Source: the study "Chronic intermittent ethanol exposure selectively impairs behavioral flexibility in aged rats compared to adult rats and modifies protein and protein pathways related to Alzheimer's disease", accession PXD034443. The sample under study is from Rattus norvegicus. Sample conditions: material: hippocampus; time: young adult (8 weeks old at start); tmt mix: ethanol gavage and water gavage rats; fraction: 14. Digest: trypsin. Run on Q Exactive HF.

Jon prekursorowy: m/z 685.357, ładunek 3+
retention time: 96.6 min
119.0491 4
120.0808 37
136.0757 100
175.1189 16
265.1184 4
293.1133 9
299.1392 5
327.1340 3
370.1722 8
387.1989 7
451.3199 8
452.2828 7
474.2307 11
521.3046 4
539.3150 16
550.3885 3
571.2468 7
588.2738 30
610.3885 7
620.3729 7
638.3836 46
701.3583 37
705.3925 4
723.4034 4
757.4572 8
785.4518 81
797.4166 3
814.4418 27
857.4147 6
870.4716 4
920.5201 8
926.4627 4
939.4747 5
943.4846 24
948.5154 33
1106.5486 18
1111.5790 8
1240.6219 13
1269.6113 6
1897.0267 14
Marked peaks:
immonium F 120.0808
immonium Y 136.0757
y1+ 175.1189
YE-CO internal 265.1184
YE internal 293.1133
YY-CO internal 299.1392
YY internal 327.1340
y3-NH3+ 370.1722
y3+ 387.1989
b1+ 452.2828
y4+ 474.2307
b2-H2O+ 521.3046
b2+ 539.3150
y5-NH3+ 571.2468
y5+ 588.2738
a3+ 610.3885
b3-H2O+ 620.3729
b3+ 638.3836
y6+ 701.3583
a4+ 757.4572
b4+ 785.4518
y7-NH3+ 797.4166
y7+ 814.4418
a5+ 920.5201
y8-NH3+ 926.4627
y8+ 943.4846
b5+ 948.5154
y9+ 1106.5486
b6+ 1111.5790
b7+ 1240.6219
y10+ 1269.6113
Candidate sequences:
* [TMTpro]-FSVFYYEILNSPDR (confidence 99%)
Modified residues: a TMTpro tag on the N-terminus
Molecular formula: C91[13C]7H141N19[15N]2O27
Monoisotopic mass: 2053.0481 Da
Protein: 14-3-3 protein epsilon (Ywhae, P62260)
Organism: Rattus norvegicus
Precursor neutral mass: 2053.049 Da
Specificity: one end was not made by the enzyme